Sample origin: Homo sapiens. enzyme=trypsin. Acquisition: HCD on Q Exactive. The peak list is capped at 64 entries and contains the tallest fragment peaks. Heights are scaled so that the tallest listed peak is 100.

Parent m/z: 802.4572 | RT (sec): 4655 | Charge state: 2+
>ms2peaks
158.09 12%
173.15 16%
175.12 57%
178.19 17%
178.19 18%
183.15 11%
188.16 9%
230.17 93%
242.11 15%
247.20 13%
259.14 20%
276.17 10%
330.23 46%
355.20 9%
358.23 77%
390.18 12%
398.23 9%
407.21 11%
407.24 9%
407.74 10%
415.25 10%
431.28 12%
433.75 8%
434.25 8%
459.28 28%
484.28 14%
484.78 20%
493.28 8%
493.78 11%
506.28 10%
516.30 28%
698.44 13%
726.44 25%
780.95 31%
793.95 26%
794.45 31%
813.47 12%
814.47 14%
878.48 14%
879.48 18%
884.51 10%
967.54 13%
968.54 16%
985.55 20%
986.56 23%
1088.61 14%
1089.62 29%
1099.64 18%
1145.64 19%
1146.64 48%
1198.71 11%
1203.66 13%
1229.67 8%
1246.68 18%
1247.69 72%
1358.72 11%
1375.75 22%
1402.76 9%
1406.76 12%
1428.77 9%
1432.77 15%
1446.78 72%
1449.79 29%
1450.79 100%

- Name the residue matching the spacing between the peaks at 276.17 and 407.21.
  With a residue mass of 131.04, methionine (M) matches the gap of 131.04.

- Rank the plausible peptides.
  [TMT6plex]-QTGPISATLVMTR
How sure: confident, 99%

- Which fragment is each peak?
  158.09 [y1-NH3]; 175.12 [y1]; 230.17 [whole tag]; 259.14 [y2-NH3]; 276.17 [y2]; 330.23 [a1]; 355.20 [int(GPIS)]; 358.23 [b1]; 390.18 [y3-NH3]; 407.21 [y3]; 431.28 [a2]; 459.28 [b2]; 506.28 [y4]; 516.30 [b3]; 698.44 [a5]; 726.44 [b5]; 813.47 [b6]; 878.48 [y8]; 884.51 [b7]; 967.54 [b8-H2O]; 985.55 [b8]; 986.56 [b8 iso1]; 1088.61 [y10]; 1145.64 [y11]; 1246.68 [y12]

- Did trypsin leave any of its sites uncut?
  No site was missed.